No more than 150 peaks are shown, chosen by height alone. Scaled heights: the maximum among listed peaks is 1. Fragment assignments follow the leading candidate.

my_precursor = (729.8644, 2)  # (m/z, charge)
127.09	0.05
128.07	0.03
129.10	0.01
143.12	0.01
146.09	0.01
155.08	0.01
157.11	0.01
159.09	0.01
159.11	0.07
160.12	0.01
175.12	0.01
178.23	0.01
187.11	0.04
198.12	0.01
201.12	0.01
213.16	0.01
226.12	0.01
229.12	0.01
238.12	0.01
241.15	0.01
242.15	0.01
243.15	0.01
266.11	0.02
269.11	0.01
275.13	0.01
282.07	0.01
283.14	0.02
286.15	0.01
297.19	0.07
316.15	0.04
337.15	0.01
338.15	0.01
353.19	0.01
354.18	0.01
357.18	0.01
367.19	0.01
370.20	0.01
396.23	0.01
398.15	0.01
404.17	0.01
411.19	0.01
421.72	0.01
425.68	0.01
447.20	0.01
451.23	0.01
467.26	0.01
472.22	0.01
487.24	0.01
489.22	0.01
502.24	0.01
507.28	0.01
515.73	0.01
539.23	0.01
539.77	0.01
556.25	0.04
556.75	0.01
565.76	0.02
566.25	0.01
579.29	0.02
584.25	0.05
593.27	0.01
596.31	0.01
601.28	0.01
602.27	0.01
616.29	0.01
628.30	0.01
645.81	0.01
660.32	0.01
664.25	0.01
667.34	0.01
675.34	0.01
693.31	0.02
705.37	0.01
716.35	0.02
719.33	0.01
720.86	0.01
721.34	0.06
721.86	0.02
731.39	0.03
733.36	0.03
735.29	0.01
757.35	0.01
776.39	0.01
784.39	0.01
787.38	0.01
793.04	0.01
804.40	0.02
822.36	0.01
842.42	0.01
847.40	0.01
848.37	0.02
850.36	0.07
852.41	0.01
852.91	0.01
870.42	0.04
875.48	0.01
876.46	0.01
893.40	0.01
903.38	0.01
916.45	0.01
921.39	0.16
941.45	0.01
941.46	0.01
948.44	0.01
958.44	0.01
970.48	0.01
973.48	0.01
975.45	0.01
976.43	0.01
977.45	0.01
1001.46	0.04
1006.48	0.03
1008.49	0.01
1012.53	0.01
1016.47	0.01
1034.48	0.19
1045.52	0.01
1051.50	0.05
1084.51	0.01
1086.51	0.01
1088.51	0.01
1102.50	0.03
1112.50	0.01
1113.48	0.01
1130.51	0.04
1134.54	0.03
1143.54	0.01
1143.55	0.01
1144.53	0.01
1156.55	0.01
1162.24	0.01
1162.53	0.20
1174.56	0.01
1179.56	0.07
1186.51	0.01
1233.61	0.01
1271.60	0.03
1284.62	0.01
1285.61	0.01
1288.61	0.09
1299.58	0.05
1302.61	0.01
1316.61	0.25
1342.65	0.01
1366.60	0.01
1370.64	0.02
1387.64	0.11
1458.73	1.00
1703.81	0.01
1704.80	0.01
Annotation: y1 +R = 175.12, y4 +WWQ = 675.34, y8 = 1045.52, y9 +E = 1174.56, y10 +Q = 1302.61, b7 = 784.39, b8 +W = 970.48, b9 +W = 1156.55, b10 +Q = 1284.62, y1-H2O = 157.11, y2-NH3 = 286.15, y10-NH3 = 1285.61, parent-H2O²⁺ = 720.86, parent = 1458.73, immonium W = 159.09
ID: RQEALGEWWQR
Assignment confidence: strong
Other possibilities: none
Theoretical neutral mass: 1457.7164 Da
Precursor mass error: -1.5 ppm
Explained intensity: 29%
Bonds covered: 7 of 10
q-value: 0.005
Precursor neutral mass: 1457.714 Da
Stretches of unproven order: A4-E7

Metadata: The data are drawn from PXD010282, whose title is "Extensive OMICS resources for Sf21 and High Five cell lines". The study covers Spodoptera frugiperda and Trichoplusia ni. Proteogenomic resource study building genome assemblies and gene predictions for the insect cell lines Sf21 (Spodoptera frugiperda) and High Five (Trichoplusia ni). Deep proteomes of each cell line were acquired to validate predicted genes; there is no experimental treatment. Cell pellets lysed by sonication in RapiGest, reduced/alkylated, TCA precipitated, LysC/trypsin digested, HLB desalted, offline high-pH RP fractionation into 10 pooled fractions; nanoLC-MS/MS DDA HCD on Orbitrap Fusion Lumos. Conditions of this sample: strain: High Five; material: cells; extract: tryptic peptides, high pH reversed-phase prefractionated; method: MaxQuant Andromeda peak list, HCD FTMS. Digestion protease: trypsin. Charge deconvolution was applied to those fragments whose charge was readable.